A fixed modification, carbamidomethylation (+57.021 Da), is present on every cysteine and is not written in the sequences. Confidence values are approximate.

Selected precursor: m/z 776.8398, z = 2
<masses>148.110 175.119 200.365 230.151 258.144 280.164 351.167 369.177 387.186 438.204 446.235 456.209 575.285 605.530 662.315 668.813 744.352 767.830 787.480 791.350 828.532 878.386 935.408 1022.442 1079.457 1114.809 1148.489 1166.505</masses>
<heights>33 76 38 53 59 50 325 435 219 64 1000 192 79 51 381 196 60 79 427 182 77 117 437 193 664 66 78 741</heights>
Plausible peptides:
1. (ac)-ESKSGSGSESEPSSR [99%]
Precursor mass error: +0.1 ppm
Bonds covered: 10 of 14
Organism: Homo sapiens
Neutral mass: 1551.665 Da
Stretches of unproven order: E1-K3, P12-S14
Ion assignments:
* 446.235 = y4
* 1166.505 = y12
* 1079.457 = y11
* 935.408 = y9
* 369.177 = b3-18
* 662.315 = y6
* 387.186 = b3
* 1022.442 = y10
* 456.209 = b4-18
* 791.350 = y7
* 878.386 = y8
* 575.285 = y5
* 767.830 = p-18^2
* 1148.489 = y12-18
* 175.119 = y1

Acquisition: Species sampled: Homo sapiens. A COFRADIC protocol is applied to enrich ubiquitinated peptides from a native human Jurkat cell lysate and map endogenous ubiquitination sites without tagged ubiquitin or remnant antibodies. A single lysate was processed and its COFRADIC fractions were analysed separately by LC-MS/MS. Spectra were acquired by HCD fragmentation.